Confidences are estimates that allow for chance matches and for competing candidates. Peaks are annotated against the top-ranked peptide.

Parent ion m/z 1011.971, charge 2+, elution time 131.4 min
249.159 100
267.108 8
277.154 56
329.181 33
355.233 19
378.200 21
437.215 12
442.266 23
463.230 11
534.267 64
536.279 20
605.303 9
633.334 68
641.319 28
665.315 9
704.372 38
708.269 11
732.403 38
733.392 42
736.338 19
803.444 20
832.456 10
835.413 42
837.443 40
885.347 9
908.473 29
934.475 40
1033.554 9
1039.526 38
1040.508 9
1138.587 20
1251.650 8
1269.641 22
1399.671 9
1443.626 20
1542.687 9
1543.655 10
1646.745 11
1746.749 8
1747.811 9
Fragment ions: 641.32 (y6), 837.44 (y8), 908.47 (y9), 1039.53 (y10), 1138.59 (y11), 1269.64 (y12), 277.15 (b2), 378.20 (b3), 885.35 (b7), 249.16 (a2), 437.22 (internal-VHEA), 463.23 (internal-PVHE), 534.27 (internal-PVHEA), 633.33 (internal-PVHEAV)
Best candidate: YITSC(+57.02)EMVMAPVHEAVVS
ID confidence: 90%
Intensity explained: 52% | Cleavages seen: 8 of 17 | Protein: THO complex subunit 2 (THOC2, Q8NI27) | Protein positions: 849-866 | Species: Homo sapiens | Observed mass: 2021.927 Da

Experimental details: Material from Homo sapiens was analysed. Experimental condition: strain: K562; treatment: none (nuclear proteome); extract: nuclear extract, FASP digest; method: label-free, SAX fractionation; fraction: SAX pH 5. Dissociation method: HCD.